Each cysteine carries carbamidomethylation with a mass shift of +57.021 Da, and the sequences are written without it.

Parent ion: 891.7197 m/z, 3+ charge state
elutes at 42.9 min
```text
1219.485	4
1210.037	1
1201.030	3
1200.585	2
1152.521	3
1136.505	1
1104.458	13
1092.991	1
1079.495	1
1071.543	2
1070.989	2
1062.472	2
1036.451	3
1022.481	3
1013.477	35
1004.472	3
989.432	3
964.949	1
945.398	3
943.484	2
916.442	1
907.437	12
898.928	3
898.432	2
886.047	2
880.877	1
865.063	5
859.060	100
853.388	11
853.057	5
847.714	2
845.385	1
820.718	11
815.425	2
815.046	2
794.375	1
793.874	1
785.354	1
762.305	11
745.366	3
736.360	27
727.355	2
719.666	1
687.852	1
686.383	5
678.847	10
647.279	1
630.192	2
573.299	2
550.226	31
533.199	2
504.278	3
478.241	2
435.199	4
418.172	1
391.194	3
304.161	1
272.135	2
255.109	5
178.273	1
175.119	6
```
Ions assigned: 175.119 y1, 304.161 y2, 391.194 y3, 504.278 y4, 785.354 y12²⁺, 1062.472 y17²⁺, 272.135 b2, 435.199 b3, 550.226 b4, 647.279 b5, 762.305 b6, 989.432 b8, 1104.458 b9, 1219.485 b10, 880.877 b14²⁺, 945.398 b15²⁺, 573.299 y5-H3PO4, 686.383 y6-H3PO4, 815.425 y7-H3PO4, 943.484 y8-H3PO4, 1071.543 y9-H3PO4, 1200.585 y10-H3PO4, 678.847 y11-H3PO4²⁺, 736.360 y12-H3PO4²⁺, 793.874 y13-H3PO4²⁺, 907.437 y15-H3PO4²⁺, 964.949 y16-H3PO4²⁺, 1013.477 y17-H3PO4²⁺, 1070.989 y18-H3PO4²⁺, 1152.521 y19-H3PO4²⁺, 255.109 b2-NH3, 418.172 b3-NH3, 533.199 b4-NH3, 1036.451 b17-H3PO4²⁺, 1092.991 b18-H3PO4²⁺, 1136.505 b19-H3PO4²⁺, 1201.030 b20-H3PO4²⁺, 859.060 parent-H3PO4³⁺, 886.047 parent-NH3³⁺, 794.375 y13-H3PO4²⁺ isotope
Likeliest peptide: DRYDPDQVDDREQQELS(ph)LSER
Chance of being right: 99%
Alternative assignments: n/a
Modified residues: phosphorylation on S17
Formula: C105H166N33O47P
Calculated mass: 2672.1351 Da
Precursor mass error: +0.8 ppm
Matched intensity: 83%
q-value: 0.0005
Protein match: DNA replication licensing factor MCM2 (MCM2, P29469)
Species: Saccharomyces cerevisiae

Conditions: Species of origin: Saccharomyces cerevisiae. The sample: run type: fraction series; material: purified MCM2-7 double hexamer-Sld3/Sld7 protein complex; treatment: BS3 crosslinking; dose: 5 mM BS3; extract: tryptic peptides, size exclusion enriched crosslinked peptides; fraction: SEC fraction 9. The digest was prepared with trypsin. The data come from Orbitrap Fusion Lumos.